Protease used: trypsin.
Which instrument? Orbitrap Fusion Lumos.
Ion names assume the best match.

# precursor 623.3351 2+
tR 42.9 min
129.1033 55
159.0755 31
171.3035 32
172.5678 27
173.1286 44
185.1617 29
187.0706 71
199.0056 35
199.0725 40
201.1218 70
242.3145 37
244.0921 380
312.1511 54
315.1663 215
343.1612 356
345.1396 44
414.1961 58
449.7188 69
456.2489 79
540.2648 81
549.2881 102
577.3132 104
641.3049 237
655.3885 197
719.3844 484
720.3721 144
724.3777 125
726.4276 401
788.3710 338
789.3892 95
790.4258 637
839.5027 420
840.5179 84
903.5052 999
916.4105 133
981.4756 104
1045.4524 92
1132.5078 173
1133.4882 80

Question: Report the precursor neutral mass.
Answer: It comes to 1244.656 Da, via (m/z − 1.00728) × 2.

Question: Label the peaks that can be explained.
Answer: 549.2881 -> y4 | 719.3844 -> y6 +GL | 790.4258 -> y7 +A | 903.5052 -> y8 +I | 187.0706 -> b2 +DA | 244.0921 -> b3 +G | 343.1612 -> b4 +V | 456.2489 -> b5 +I | 655.3885 -> y6-CH4SO | 726.4276 -> y7-CH4SO | 839.5027 -> y8-CH4SO | 159.0755 -> a2 | 315.1663 -> a4

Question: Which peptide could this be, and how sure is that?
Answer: DAGVIAGLQVM[+15.9949]R (99%)